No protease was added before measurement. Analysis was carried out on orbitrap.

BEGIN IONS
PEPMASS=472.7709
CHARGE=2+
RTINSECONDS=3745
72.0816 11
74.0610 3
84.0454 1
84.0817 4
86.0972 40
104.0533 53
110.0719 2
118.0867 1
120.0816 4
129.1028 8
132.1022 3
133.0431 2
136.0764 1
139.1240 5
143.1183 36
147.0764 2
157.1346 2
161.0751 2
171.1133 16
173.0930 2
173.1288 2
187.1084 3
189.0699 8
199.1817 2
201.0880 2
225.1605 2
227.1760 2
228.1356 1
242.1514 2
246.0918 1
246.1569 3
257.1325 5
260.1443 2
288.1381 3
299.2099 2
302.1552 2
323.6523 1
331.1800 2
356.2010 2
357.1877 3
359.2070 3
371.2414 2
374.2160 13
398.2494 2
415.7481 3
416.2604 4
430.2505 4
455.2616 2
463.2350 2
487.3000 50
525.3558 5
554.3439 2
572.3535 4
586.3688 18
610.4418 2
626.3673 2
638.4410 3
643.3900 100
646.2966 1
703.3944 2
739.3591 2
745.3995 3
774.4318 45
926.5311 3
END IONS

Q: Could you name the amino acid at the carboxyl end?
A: Alanine, A.

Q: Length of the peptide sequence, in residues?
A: A total of 9 residues.

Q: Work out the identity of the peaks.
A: 72.0816 (imm V) | 84.0454 (imm Q-NH3) | 86.0972 (imm L/I) | 104.0533 (imm M) | 143.1183 (a2) | 161.0751 (internal-MG-CO) | 171.1133 (b2) | 189.0699 (internal-MG) | 242.1514 (internal-IQ) | 246.1569 (y2) | 288.1381 (internal-MGV) | 302.1552 (b3) | 357.1877 (y3-NH3) | 374.2160 (y3) | 398.2494 (internal-IQR) | 487.3000 (y4) | 586.3688 (y5) | 626.3673 (y6-NH3) | 643.3900 (y6) | 774.4318 (y7)

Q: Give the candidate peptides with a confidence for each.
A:
1. GLMGVIQRA, probability 99%

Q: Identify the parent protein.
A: Glycerol-3-phosphate acyltransferase 4 (GPAT4, Q86UL3), residues 272 to 280.

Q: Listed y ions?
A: y2, y3, y4, y5, y6 and y7.